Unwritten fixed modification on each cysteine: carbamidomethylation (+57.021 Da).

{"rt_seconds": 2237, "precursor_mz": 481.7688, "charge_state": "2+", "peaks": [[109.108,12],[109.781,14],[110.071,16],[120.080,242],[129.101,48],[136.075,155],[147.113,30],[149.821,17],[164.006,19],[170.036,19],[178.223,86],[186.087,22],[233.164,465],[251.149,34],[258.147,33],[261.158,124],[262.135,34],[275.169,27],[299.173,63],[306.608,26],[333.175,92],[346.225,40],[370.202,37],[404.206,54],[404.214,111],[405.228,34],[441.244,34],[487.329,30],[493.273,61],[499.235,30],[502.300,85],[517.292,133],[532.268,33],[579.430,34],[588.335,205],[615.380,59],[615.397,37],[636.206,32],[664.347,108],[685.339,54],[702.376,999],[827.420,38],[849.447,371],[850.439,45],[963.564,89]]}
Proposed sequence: LFNALAADK
Est. probability: 0.99
Formula: C44H71N11O13 | Mass error: -0.2 ppm | Explained intensity: 69% | Cleavages seen: 8 of 8 | Neutral mass: 961.523 Da | Stretches of unproven order: none
Fragment ions:
  120.080 imm(F)
  129.101 y1-H2O
  147.113 y1
  186.087 internal NA
  233.164 a2
  261.158 b2
  262.135 y2
  299.173 internal NAL
  333.175 y3
  404.214 y4
  517.292 y5
  588.335 y6
  685.339 y7-NH3
  702.376 y7
  849.447 y8

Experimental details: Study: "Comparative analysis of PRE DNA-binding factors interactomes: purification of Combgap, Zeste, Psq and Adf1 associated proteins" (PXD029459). Source species: Drosophila melanogaster. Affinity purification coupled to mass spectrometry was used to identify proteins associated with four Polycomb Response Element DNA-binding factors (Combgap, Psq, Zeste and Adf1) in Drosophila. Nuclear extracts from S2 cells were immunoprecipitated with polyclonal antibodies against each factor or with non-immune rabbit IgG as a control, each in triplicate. Recorded for this sample: strain: S2 cells; material: nuclear extract; extract: immunoprecipitation eluate. Peptides were produced with trypsin as the protease. The data come from Orbitrap Fusion Lumos.